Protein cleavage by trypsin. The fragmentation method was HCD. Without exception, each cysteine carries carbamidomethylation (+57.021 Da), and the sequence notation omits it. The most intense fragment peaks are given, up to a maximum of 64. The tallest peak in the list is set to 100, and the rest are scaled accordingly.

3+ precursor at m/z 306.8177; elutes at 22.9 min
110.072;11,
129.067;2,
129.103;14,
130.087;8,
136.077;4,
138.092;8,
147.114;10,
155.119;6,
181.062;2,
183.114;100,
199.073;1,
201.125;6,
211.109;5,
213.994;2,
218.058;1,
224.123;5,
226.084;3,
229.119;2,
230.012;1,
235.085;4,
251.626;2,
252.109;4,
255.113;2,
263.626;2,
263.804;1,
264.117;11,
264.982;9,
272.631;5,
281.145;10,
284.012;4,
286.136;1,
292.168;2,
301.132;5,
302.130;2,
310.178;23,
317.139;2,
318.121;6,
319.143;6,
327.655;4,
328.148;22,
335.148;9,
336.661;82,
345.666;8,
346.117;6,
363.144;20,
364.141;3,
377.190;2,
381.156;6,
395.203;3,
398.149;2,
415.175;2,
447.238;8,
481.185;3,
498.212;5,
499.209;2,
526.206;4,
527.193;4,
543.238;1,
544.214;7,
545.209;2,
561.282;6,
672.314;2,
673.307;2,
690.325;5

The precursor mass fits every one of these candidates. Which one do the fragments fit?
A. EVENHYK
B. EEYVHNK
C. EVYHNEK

Which one? A, EVENHYK. b and y ions matched: 10 for A, 2 for B and 5 for C.

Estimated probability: 99%
Assigned peaks: imm(H) (110.072), y1-18 (129.103), y1-17 (130.087), imm(Y) (136.077), y1 (147.114), a2 (201.125), b2-18 (211.109), y3^2+ (224.123), b2 (229.119), y6^3+ (263.804), y4-17^2+ (272.631), y4^2+ (281.145), y2-18 (292.168), y2 (310.178), y5-18^2+ (336.661), y5^2+ (345.666), internal ENH-18 (363.144), internal ENH (381.156), y6^2+ (395.203), internal NHY (415.175), y3 (447.238), y4 (561.282), y5-18 (672.314), y5 (690.325)